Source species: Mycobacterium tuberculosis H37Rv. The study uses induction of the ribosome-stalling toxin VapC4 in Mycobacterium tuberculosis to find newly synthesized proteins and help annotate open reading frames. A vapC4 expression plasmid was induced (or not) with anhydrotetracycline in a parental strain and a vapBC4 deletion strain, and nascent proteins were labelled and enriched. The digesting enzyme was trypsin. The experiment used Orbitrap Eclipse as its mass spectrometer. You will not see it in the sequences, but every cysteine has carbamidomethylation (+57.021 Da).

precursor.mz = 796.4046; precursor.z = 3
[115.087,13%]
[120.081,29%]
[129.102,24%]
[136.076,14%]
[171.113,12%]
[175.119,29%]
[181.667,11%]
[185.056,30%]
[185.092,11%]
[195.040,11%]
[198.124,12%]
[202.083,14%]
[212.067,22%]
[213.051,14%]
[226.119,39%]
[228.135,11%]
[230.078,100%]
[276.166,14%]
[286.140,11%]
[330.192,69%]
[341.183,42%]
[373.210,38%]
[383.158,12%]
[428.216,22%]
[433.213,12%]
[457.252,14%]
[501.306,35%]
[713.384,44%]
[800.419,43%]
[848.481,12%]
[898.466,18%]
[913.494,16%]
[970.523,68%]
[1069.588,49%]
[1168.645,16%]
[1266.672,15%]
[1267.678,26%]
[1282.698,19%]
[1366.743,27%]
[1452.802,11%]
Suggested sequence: DNLGDFTTAGLNVVGISPDKPEK, probability 90%
Molecular formula: C104H167N27O37
Mass error: -4.0 ppm
Explained intensity: 66%
Bond coverage: 11 of 22
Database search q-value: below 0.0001
Neutral mass: 2386.192 Da
Marked peaks:
- 373.210: y3
- 501.306: y4
- 713.384: y6
- 800.419: y7
- 913.494: y8
- 457.252: y8++
- 970.523: y9
- 1069.588: y10
- 1168.645: y11
- 1282.698: y12
- 1452.802: y14
- 230.078: b2
- 129.102: y1-H2O
- 212.067: b2-H2O
- 213.051: b2-NH3
- 383.158: b4-NH3
- 202.083: a2
- 171.113: int(LG)
- 185.092: int(SP)
- 228.135: int(NL)
- 286.140: int(LGD)
- 341.183: int(PDK)
- 428.216: int(SPDK)
- 120.081: immonium F